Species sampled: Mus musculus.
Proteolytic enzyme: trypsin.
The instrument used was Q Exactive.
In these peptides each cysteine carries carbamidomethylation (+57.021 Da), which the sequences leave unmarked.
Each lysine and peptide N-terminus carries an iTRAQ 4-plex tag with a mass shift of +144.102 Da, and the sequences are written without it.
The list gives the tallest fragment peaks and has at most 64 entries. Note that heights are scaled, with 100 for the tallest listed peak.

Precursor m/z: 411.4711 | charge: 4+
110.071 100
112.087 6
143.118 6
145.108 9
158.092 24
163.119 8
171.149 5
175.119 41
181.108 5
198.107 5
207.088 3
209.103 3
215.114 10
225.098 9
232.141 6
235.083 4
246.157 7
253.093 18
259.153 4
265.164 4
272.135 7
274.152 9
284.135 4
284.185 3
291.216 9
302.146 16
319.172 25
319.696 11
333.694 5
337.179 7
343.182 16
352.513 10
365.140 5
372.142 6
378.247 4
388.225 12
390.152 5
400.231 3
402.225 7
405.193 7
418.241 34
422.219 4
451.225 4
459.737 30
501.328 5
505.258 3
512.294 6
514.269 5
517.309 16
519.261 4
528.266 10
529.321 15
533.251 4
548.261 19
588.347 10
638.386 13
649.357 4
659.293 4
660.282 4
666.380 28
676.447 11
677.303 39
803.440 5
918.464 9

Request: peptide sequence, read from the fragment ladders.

The precursor m/z of 411.4711 at charge 4+ translates to a neutral mass of 1641.855 Da.

y series, C-terminal end first, starting from the mass of water plus a proton (19.018):
y1 175.119: +156.101 = R
y2 232.141: +57.022 = G
y3 319.172: +87.031 = S
y4 418.241: +99.069 = V
y5 517.309: +99.068 = V
y6 588.347: +71.038 = A
Mass difference, last y ion to MH+: 1054.52 = a gap, not read here

We read the b series from the N-terminus, starting from a proton (1.007):
b? 529.321: +528.314 = a gap, not read here
b? 666.380: +137.059 = H
b? 803.440: +137.060 = H
b? 918.464: +115.024 = D

From b 918.464, y 588.347 and the neutral mass: 137.06 = H

Combined: [528.314 Da]HHDHAVVSGR. These steps give only the mass of each gap.

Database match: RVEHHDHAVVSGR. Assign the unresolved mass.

(+144.10)-RVE accounts for the 528.314 gap (calc. 528.314).
Whole peptide: calculated 1641.857 Da, measured 1641.855.

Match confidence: confident
Annotation: 175.119 = y1 | 232.141 = y2 | 319.172 = y3 | 418.241 = y4 | 517.309 = y5 | 588.347 = y6 | 529.321 = b3 | 265.164 = b3^2 | 666.380 = b4 | 333.694 = b4^2 | 803.440 = b5 | 402.225 = b5^2 | 918.464 = b6 | 459.737 = b6^2 | 528.266 = b7^2 | 352.513 = b7^3 | 158.092 = y1-NH3 | 215.114 = y2-NH3 | 302.146 = y3-NH3 | 400.231 = y4-H2O | 512.294 = b3-NH3 | 649.357 = b4-NH3 | 451.225 = b6-NH3^2 | 519.261 = b7-H2O^2 | 501.328 = a3 | 638.386 = a4 | 181.108 = internal-HA-CO | 209.103 = internal-HA | 225.098 = internal-HD-CO | 253.093 = internal-HD | 390.152 = internal-HHD | 110.071 = immonium H | 112.087 = immonium R-NH3 | 145.108 = cleaved tag